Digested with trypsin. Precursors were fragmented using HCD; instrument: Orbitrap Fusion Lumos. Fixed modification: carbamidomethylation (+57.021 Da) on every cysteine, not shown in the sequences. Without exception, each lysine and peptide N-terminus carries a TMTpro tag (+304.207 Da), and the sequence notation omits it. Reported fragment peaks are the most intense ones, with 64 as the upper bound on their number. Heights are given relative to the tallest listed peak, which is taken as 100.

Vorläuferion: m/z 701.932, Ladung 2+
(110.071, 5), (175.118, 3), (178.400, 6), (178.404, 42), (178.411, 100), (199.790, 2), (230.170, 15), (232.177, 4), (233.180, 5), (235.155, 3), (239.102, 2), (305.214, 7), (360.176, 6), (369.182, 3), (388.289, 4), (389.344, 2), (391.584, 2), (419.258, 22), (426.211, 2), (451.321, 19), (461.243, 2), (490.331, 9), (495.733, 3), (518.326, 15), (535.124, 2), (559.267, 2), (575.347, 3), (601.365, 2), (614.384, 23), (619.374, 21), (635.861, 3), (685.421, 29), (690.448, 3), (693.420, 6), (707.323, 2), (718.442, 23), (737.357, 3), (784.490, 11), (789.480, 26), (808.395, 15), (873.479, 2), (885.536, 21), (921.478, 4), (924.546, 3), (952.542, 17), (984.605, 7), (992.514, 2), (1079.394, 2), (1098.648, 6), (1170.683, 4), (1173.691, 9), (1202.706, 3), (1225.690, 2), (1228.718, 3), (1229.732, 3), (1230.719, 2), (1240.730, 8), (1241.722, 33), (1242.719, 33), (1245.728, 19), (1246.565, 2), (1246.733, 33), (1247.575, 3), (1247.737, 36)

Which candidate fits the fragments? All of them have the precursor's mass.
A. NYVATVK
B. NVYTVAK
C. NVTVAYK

Option: C; peptide: NVTVAYK.

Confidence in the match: 99%
Interpreted peaks:
- 685.42: y3
- 789.48: b5
- 718.44: b4
- 614.38: y2
- 419.26: b1
- 885.54: y5
- 619.37: b3
- 451.32: y1
- 952.54: b6
- 518.33: b2
- 784.49: y4
- 490.33: a2
- 305.21: tag ion
- 984.61: y6
- 693.42: prec-17^2+
- 690.45: a4
- 924.55: a6
- 601.37: b3-18